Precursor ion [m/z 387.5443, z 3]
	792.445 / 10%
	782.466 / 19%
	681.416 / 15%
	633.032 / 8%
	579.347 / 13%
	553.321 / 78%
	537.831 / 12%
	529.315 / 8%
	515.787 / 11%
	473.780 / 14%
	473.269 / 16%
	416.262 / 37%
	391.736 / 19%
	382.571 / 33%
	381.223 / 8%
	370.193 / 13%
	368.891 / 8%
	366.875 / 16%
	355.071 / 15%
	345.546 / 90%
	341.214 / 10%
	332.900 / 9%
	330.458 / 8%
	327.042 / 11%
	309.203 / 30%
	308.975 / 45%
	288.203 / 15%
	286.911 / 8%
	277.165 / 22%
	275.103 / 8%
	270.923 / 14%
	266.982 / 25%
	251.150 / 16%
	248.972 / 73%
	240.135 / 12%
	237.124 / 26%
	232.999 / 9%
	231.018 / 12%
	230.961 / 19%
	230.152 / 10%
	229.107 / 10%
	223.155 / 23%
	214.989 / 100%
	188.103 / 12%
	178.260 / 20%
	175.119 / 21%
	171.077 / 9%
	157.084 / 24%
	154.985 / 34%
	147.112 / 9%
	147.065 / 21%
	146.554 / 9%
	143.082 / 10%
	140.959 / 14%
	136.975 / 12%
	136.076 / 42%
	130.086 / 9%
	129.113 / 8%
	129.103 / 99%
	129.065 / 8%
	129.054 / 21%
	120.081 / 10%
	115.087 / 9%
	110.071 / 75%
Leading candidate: NTYTKHQIR
Estimated probability: 0.99
Calculated mass: 1159.6098 Da | Mass error: +1.1 ppm | Backbone bonds with an ion: 7 of 8 | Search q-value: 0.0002 | From protein: G2/mitotic-specific cyclin-B1 (CCNB1, P14635) | Position in protein: 275-283 | Organism: Homo sapiens | Observed mass: 1159.611 Da
Explained peaks:
m/z 553.32: y4
m/z 110.07: imm. H
m/z 136.08: imm. Y
m/z 416.26: y3
m/z 277.17: y4++
m/z 175.12: y1
m/z 782.47: y6
m/z 391.74: y6++
m/z 473.27: y7++
m/z 681.42: y5
m/z 288.20: y2
m/z 188.10: a2
m/z 341.21: y5++
m/z 129.11: imm. R

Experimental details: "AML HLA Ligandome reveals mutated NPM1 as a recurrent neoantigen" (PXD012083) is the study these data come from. The sample was obtained from Homo sapiens. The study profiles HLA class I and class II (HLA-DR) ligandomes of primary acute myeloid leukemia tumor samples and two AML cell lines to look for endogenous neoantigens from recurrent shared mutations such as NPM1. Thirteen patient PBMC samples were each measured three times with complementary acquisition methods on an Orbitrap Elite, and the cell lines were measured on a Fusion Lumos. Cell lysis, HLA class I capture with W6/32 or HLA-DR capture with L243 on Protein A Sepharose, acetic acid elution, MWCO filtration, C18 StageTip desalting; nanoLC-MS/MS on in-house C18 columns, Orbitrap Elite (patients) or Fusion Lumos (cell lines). Sample conditions: clinical group: acute myeloid leukemia; extract: HLA-bound peptides (immunoprecipitation). Proteolytic digestion was not part of the sample preparation. Fragment ions were generated by HCD.